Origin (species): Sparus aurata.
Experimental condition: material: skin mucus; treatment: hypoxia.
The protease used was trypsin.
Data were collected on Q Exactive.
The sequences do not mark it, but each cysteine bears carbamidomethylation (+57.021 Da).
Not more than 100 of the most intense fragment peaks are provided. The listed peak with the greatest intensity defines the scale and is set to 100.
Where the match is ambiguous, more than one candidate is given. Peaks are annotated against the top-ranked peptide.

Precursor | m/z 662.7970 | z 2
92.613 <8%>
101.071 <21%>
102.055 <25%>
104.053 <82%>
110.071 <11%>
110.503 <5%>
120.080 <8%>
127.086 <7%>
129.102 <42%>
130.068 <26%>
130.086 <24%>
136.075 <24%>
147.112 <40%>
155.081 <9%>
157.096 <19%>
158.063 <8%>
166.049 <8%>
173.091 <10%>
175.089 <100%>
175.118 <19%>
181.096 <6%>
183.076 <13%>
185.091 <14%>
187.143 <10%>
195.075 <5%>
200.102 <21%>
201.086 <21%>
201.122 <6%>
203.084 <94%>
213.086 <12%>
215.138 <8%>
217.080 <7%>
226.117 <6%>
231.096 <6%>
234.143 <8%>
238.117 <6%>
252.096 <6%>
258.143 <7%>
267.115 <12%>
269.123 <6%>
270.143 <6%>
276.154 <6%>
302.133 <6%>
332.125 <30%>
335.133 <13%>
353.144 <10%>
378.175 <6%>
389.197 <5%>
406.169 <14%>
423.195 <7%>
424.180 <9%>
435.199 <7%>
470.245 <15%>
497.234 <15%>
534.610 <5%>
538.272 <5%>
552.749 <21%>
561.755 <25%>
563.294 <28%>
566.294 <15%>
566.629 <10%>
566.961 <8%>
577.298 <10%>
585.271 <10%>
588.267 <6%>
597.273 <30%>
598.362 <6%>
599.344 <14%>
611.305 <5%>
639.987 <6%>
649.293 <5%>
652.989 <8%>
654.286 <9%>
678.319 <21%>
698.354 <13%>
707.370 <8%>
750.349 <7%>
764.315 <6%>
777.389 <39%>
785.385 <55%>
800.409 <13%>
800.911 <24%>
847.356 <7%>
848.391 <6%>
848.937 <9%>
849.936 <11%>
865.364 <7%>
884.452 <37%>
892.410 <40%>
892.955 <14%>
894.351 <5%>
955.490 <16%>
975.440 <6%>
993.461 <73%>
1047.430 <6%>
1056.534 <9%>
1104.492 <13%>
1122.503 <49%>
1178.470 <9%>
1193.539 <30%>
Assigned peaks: 147.112 y1 +K, 276.154 y2 +E, 563.294 y4 +RM, 678.319 y5 +D, 777.389 y6 +V, 389.197 y6^2, 892.410 y7 +D, 993.461 y8 +T, 497.234 y8^2, 1122.503 y9 +E, 561.755 y9^2, 1193.539 y10 +A, 597.273 y10^2, 203.084 b2 +MA, 332.125 b3 +E, 1178.470 b10, 129.102 y1-H2O, 130.086 y1-NH3, 258.143 y2-H2O, 1104.492 y9-H2O, 552.749 y9-H2O^2, 588.267 y10-H2O^2, 175.089 a2, 654.286 precursor-NH3^2, 173.091 internal AE-CO, 183.076 internal AE-H2O, 201.086 internal AE, 213.086 internal ET-H2O, 217.080 internal TD, 231.096 internal ET, 302.133 internal AET, 102.055 imm(E), 104.053 imm(M)
Peptide call: MAETDVDRMEK
Confidence: 99%
Mods: none; Theoretical neutral mass: 1323.5799 Da; Precursor error: -0.3 ppm; Explained intensity: 56%; Bond coverage: 9 of 10; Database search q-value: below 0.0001; Protein's organism: Sparus aurata; Precursor neutral mass: 1323.579 Da; Order not shown by the fragments: R8-M9